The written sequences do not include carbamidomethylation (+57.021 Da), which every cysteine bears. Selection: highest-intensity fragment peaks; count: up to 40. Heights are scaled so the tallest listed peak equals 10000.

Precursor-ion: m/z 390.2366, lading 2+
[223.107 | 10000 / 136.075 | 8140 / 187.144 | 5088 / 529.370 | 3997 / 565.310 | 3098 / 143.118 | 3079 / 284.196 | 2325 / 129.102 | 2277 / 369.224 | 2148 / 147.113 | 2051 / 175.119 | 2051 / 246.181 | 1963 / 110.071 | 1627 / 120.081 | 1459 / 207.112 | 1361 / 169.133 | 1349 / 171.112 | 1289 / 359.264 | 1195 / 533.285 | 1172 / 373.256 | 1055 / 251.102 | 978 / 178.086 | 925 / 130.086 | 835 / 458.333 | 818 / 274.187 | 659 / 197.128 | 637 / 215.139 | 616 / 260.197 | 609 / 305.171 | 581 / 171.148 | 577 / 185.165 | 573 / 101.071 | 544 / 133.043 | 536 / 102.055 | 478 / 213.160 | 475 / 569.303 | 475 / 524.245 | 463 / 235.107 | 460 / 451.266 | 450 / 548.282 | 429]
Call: SYAVIVK, near certain, 99%
PTMs: none; Molecular formula: C37H62N8O10; Calculated mass: 778.4589 Da; Backbone bonds with an ion: 5 of 6; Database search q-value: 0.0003
Marked peaks:
* 129.102 = y1-18
* 130.086 = y1-17
* 136.075 = immonium Y
* 143.118 = internal-AV-28
* 147.113 = y1
* 171.112 = internal-AV
* 185.165 = internal-VI-28
* 207.112 = internal-YA-28
* 213.160 = internal-VI
* 223.107 = a2
* 235.107 = internal-YA
* 246.181 = y2
* 251.102 = b2
* 284.196 = internal-AVI
* 359.264 = y3
* 458.333 = y4
* 529.370 = y5

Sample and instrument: The proteins underwent trypsin digestion. Fragmentation technique: HCD.